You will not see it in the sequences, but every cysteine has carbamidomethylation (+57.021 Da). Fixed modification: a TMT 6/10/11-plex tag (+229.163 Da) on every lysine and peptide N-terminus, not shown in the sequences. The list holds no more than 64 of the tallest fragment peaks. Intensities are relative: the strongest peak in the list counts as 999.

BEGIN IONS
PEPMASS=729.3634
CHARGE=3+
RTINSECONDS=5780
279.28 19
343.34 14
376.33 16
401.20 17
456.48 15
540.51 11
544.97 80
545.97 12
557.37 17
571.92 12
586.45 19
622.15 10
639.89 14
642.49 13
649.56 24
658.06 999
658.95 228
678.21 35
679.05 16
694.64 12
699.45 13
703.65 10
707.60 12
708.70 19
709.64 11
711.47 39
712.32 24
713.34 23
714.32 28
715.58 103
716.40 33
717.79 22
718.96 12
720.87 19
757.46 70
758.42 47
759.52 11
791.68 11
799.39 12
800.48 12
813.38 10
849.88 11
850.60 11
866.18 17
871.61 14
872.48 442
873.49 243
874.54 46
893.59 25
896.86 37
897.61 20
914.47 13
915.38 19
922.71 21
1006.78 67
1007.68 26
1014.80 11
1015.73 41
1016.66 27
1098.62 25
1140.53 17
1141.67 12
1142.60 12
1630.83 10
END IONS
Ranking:
* LLWDDPECEIERPER (0.99)
Mods: only the fixed ones | Calculated monoisotopic mass: 2185.0677 Da | Precursor mass error: +0.3 ppm | Share of listed intensity explained: 63% | Bonds covered: 6 of 14 | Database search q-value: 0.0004 | Taxon: Homo sapiens | Observed mass: 2185.068 Da | Residues the ladder does not order: L2-D4, P6-E7, C8-R12, P13-E14
Peaks accounted for: 544.97 is y8(2+) | 658.06 is y10(2+) | 715.58 is y11(2+) | 922.71 is y14(2+) | 757.46 is b4 | 872.48 is b5 | 1098.62 is b7 | 893.59 is b12(2+) | 1006.78 is b14(2+) | 873.49 is b5 M+1

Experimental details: The sample is from Homo sapiens. Recorded for this sample: material: GFP-trap pulldown from cultured cells; treatment: GFP-trap pull-down; method: TMT 10plex, high-pH fractionated, SPS-MS3, Proteome Discoverer result file. Digestion protease: trypsin. Fragmentation = CID. Fragment m/z values are accurate only to about 0.5.